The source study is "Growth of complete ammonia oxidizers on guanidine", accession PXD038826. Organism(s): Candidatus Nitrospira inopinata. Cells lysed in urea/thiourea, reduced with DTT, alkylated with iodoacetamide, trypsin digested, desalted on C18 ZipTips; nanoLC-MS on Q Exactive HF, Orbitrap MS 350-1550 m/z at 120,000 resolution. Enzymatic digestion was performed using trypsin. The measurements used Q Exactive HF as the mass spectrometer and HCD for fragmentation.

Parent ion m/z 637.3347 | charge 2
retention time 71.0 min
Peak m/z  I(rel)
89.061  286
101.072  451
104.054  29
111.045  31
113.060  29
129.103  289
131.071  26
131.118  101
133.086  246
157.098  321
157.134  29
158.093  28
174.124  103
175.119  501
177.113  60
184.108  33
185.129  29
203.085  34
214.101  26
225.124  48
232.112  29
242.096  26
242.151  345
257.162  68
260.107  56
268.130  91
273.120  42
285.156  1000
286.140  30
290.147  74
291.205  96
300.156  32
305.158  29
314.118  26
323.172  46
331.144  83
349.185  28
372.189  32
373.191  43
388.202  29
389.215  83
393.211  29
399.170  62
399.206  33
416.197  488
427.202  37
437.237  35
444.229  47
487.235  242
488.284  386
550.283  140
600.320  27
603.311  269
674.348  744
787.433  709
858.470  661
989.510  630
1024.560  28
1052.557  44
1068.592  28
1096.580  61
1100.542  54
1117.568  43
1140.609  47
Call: (carb)-LQMAIADVVDR [strong, 90%]
Mods: carbamylation on the N-terminus
Monoisotopic mass: 1272.6496 Da
Matched intensity: 80%
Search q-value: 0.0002
Protein match: Putative Pyruvate dehydrogenase E1 component, subunit alpha (NITINOP_0949, A0A0S4KU64)
Residues: 191-201
Species: Candidatus Nitrospira
Identified fragments: 285.156: b2 | 674.348: y6 | 787.433: y7 | 858.470: y8 | 989.510: y9 | 175.119: y1 | 416.197: b3 | 101.072: immonium Q | 488.284: y4 | 157.098: b1 | 129.103: a1 | 603.311: y5 | 487.235: b4 | 550.283: y10-H2O++ | 268.130: b2-NH3 | 331.144: internal QMA | 389.215: y3 | 290.147: y2 | 257.162: a2 | 399.170: b3-NH3 | 260.107: internal QM | 1100.542: y10-NH3 | 444.229: internal QMAI | 1117.568: y10 | 273.120: y2-NH3 | 203.085: internal MA | 300.156: internal IAD | 372.189: y3-NH3 | 286.140: internal ADV | 185.129: internal AI | 104.054: immonium M | 157.134: internal AI-CO | 388.202: a3 | 232.112: internal QM-CO | 158.093: y1-NH3 | 600.320: b5